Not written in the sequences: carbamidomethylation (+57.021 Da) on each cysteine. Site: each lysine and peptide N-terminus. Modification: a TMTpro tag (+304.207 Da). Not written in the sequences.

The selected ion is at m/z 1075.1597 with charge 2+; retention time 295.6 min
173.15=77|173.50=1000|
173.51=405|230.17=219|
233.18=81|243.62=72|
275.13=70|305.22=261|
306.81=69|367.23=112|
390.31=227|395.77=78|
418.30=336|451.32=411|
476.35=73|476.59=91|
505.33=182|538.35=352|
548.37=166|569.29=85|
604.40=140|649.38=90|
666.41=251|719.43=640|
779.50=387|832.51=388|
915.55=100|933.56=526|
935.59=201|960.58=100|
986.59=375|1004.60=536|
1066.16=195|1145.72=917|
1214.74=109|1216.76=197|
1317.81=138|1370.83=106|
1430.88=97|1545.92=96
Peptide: LSVDLTAPLGVLQSK, high, 99%
Mods: only the fixed ones
Formula: C85[13C]14H171N19[15N]4O28
Mass error: +1.6 ppm
Taxon: Mus musculus
Order not fixed by the main ion series: P8-L9, G10-V11
Fragment matches:
y1	451.32
y2	538.35
y3	666.41
y4	779.50
y6	935.59
y8	1145.72
y9	1216.76
y10	1317.81
y11	1430.88
y12	1545.92
b1	418.30
b2	505.33
b3	604.40
b4	719.43
b5	832.51
b6	933.56
b7	1004.60
b9	1214.74
b11	1370.83
y3-NH3	649.38
b6-H2O	915.55
b7-H2O	986.59
a1	390.31
prec-H2O 2+	1066.16
int(PLGV)	367.23
tag ion	305.22

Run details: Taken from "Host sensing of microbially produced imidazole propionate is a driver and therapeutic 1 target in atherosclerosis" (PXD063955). The biological material was derived from Mus musculus. Peptides were produced with trypsin as the protease. Setup: Orbitrap Fusion, HCD.